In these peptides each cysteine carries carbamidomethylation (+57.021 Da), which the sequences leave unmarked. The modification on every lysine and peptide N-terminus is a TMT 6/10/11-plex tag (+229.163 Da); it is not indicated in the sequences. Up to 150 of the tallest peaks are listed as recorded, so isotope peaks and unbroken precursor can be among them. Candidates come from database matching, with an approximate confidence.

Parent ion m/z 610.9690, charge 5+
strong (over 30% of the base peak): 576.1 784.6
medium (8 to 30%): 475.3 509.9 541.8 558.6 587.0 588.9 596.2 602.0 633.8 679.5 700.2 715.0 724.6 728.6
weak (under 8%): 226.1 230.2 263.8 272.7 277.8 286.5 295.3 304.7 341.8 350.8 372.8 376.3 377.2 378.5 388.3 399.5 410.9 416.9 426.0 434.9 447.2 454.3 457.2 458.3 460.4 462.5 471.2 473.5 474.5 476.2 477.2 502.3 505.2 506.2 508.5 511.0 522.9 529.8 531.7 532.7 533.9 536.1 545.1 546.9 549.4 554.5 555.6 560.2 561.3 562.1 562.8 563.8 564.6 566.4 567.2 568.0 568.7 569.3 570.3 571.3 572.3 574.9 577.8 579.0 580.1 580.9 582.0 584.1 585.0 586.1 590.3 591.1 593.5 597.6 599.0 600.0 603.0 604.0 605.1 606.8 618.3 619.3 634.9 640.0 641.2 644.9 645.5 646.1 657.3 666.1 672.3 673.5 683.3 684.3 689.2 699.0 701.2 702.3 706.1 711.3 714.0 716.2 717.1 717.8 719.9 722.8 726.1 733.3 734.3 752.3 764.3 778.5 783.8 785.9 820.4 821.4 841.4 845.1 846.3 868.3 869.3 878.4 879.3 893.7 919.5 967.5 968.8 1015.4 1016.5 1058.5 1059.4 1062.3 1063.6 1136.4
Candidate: SASPQPAFHLKPDTPVSVKK
ID confidence: almost certain
Other contenders: none
Molecular formula: C129[13C]16H236N30[15N]4O36
Calculated mass: 3049.8100 Da
Precursor mass error: -0.4 ppm
Share of listed intensity explained: 43%
Bond coverage: 10 of 19
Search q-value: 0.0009
Protein: Protocadherin 9 (Pcdh9, F8VPK8)
Species: Mus musculus
Precursor neutral mass: 3049.809 Da
Stretches of unproven order: S1-S3, P4-Q5, P6-A7, H9-L10, P12-T14, S17-K19
Fragment assignments: 376.3 y1, 460.4 y4 2+, 509.9 y5 2+, 558.6 y6 2+, 715.0 y9 2+, 596.2 y10 3+, 679.5 y12 3+, 728.6 y13 3+, 784.6 y15 3+, 475.3 b3, 700.2 b5, 868.3 b7, 1015.4 b8, 541.8 b11 3+, 457.2 b3-H2O, 683.3 b5-NH3, 633.8 b10 2+ or y11 3+, 377.2 y1 isotope, 458.3 b3-H2O isotope, 476.2 b3 isotope, 684.3 b5-NH3 isotope, 701.2 b5 isotope, 869.3 b7 isotope, 1016.5 b8 isotope

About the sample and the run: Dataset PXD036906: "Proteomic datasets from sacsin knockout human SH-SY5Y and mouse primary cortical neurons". Organism: Mus musculus. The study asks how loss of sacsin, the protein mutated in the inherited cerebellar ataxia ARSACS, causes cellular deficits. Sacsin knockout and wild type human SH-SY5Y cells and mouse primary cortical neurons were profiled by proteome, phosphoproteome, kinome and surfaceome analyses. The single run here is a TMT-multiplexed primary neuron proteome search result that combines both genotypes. Digestion of the proteins employed trypsin. Fragmentation was carried out by CID. Fragment tolerance: 0.5 m/z.